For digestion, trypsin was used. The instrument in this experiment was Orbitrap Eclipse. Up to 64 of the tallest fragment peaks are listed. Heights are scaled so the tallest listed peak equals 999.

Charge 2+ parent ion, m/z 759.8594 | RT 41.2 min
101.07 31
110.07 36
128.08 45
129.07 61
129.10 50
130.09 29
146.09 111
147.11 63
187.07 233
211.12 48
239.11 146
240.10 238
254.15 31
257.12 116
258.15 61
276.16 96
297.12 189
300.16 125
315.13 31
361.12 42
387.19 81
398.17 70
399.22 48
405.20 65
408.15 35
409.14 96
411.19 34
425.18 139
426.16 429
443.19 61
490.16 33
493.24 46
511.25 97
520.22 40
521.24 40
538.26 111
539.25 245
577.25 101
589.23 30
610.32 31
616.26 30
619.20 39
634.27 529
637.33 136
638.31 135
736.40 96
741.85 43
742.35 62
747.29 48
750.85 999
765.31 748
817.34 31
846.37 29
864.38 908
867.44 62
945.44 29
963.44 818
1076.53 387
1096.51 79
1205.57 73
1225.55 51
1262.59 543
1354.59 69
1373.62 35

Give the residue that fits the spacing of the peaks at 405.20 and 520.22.
With a residue mass of 115.03, aspartate (D) matches the gap of 115.02.

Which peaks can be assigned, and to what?
y1 +K: 147.11
y2 +E: 276.16
y3 +E: 405.20
y4 +D: 520.22
y5 +G: 577.25
y6 +G: 634.27
y7 +M: 765.31
y8 +V: 864.38
y9 +V: 963.44
y10 +I: 1076.53
y11 +E: 1205.57
y12 +G: 1262.59
b2 +QQ: 257.12
b4 +GE: 443.19
y1-H2O: 129.10
y1-NH3: 130.09
y2-H2O: 258.15
y3-H2O: 387.19
y6-H2O: 616.26
y7-H2O: 747.29
y8-H2O: 846.37
y9-H2O: 945.44
y13-NH3: 1373.62
b2-H2O: 239.11
b2-NH3: 240.10
b3-NH3: 297.12
b4-H2O: 425.18
b4-NH3: 426.16
b5-H2O: 538.26
b5-NH3: 539.25
b6-H2O: 637.33
b6-NH3: 638.31
b7-H2O: 736.40
b8-H2O: 867.44
b11-H2O: 1096.51
b12-H2O: 1225.55
b13-H2O: 1354.59
a1: 101.07
parent-H2O++: 750.85
internal GE: 187.07
internal GEI: 300.16
internal QGE: 315.13
internal MGGD: 361.12
internal GEIV: 399.22

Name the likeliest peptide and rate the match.
* QQGEIVVMGGDEEK (confident)

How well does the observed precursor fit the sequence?
A theoretical m/z of 759.8589 puts the error at +0.7 ppm.